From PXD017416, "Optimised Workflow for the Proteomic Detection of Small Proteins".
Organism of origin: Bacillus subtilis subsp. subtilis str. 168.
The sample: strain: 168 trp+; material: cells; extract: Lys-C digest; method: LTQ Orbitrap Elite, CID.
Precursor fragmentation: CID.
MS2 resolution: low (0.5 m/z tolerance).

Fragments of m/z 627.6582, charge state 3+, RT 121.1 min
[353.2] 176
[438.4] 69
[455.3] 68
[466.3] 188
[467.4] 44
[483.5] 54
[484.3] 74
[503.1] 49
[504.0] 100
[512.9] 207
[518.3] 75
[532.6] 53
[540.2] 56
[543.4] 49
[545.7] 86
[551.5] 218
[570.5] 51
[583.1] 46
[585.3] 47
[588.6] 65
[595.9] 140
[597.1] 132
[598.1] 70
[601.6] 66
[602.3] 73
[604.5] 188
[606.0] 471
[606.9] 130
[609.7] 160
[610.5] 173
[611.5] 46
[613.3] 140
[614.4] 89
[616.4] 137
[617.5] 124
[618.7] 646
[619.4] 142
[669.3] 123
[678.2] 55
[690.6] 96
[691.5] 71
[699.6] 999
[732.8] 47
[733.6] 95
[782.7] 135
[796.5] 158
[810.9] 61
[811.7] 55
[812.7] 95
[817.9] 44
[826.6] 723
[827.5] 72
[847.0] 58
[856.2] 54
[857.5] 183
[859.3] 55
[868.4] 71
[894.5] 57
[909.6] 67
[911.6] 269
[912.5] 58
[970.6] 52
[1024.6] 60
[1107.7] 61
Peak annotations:
b3-H2O	353.2
b4-H2O	466.3
b4	484.3
y8-H2O 2+	504.0
y8 2+	512.9
y4	518.3
b9 2+	543.4
b5-H2O	613.3
y11-H2O 2+	690.6
y11 2+	699.6
y6	796.5
y13 2+	812.7
b7	857.5
y7	911.6
y7 isotope	912.5
b8	970.6
y8	1024.6
First choice: EQLIFPEIDYDK(+43.01)VTK
Confidence: 0.80
Runners-up: EQLIFPEIDYDKVTK(+43.01), 0.05
Protein match: Large ribosomal subunit protein uL5 (rplE, P12877)
Location: 134-148
Species: Bacillus subtilis
Precursor neutral mass: 1879.953 Da